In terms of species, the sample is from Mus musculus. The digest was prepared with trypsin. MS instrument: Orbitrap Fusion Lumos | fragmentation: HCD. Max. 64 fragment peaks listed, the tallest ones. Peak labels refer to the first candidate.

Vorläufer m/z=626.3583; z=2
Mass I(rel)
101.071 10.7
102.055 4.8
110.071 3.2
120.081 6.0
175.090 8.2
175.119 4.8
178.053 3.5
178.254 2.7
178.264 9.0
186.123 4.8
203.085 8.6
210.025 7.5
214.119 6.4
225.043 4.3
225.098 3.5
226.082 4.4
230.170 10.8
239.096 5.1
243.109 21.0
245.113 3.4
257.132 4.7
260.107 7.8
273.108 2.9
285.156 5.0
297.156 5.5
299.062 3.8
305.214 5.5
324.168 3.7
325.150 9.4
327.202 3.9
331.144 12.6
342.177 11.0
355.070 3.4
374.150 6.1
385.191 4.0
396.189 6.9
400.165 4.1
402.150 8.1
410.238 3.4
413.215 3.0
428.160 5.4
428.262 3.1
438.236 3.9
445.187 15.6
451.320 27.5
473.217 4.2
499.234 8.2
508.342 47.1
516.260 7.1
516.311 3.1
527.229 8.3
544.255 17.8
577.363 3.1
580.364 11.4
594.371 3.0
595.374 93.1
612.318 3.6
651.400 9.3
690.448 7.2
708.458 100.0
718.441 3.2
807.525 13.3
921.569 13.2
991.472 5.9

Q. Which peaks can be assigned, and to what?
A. 451.320 -> y1 | 508.342 -> y2 | 595.374 -> y3 | 708.458 -> y4 | 807.525 -> y5 | 921.569 -> y6 | 203.085 -> b2 | 331.144 -> b3 | 445.187 -> b4 | 544.255 -> b5 | 577.363 -> y3-18 | 690.448 -> y4-18 | 516.311 -> y7-18^2+ | 428.160 -> b4-17 | 527.229 -> b5-17 | 175.090 -> a2 | 516.260 -> a5 | 186.123 -> int(NV-28) | 214.119 -> int(NV) | 243.109 -> int(QN) | 260.107 -> int(MQ) | 327.202 -> int(NVL) | 342.177 -> int(QNV) | 374.150 -> int(MQN) | 473.217 -> int(MQNV) | 101.071 -> Imm-Q | 305.214 -> whole tag

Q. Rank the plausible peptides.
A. AMQNVLSGK[TMTpro] 99%

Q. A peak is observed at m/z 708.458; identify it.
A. m/z 708.458: y4, the last 4 residues (LSGK), charge 1+.